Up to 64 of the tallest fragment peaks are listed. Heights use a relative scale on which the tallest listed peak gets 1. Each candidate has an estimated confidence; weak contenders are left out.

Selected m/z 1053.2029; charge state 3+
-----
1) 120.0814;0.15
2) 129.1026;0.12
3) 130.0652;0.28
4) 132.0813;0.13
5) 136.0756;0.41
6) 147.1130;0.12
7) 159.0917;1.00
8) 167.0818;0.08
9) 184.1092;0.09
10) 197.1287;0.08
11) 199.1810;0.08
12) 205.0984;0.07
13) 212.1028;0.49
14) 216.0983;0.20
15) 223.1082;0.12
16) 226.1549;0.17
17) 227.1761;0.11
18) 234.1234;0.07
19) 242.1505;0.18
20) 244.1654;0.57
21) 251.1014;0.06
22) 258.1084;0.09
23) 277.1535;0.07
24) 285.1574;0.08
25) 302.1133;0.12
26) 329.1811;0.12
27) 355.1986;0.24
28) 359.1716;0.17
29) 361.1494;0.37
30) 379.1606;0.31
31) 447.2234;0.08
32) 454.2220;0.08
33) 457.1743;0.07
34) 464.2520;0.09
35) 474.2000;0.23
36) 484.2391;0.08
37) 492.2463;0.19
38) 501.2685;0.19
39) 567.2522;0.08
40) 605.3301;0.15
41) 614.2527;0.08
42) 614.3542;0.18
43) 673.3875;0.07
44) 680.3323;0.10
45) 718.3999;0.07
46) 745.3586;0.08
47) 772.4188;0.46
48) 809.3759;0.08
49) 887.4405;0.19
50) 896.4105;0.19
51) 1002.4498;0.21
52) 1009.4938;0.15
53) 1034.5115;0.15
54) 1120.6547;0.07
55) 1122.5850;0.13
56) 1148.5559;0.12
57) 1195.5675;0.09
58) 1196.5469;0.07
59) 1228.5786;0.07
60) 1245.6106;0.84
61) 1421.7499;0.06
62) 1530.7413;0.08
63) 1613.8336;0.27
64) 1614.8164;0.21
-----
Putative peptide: YSQILLSELGHGTVDWIPNFDGTLQEPK
Confidence: confident, 99%
Modifications: none; Elemental formula: C144H217N35O45; Intensity explained: 75%; Neutral mass: 3156.587 Da
Identified fragments: immonium F 120.0814, y1-H2O 129.1026, immonium Y 136.0756, y1 147.1130, immonium W 159.0917, internal-PN-CO 184.1092, internal-IL-CO 199.1810, internal-PN 212.1028, internal-SQ 216.0983, a2 223.1082, y2-H2O 226.1549, internal-IL 227.1761, internal-QI 242.1505, y2 244.1654, b2 251.1014, internal-QE 258.1084, internal-DW 302.1133, internal-SQI 329.1811, y3-H2O 355.1986, internal-PNF 359.1716, b3-H2O 361.1494, b3 379.1606, a4 464.2520, internal-PNFD 474.2000, y4-NH3 484.2391, b4 492.2463, y4 501.2685, b5 605.3301, y5 614.3542, b6 718.3999, y7 772.4188, y8 887.4405, y9 1034.5115, y10 1148.5559, y11-NH3 1228.5786, y11 1245.6106, b15 1613.8336

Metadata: Species in the dataset: Candida albicans and Proteus mirabilis HI4320. The sample: strain: HI4320; medium: KBM cell culture medium; treatment: none (unconditioned medium); time: 5 h. The proteins underwent trypsin digestion. The instrument in this experiment was Q Exactive HF.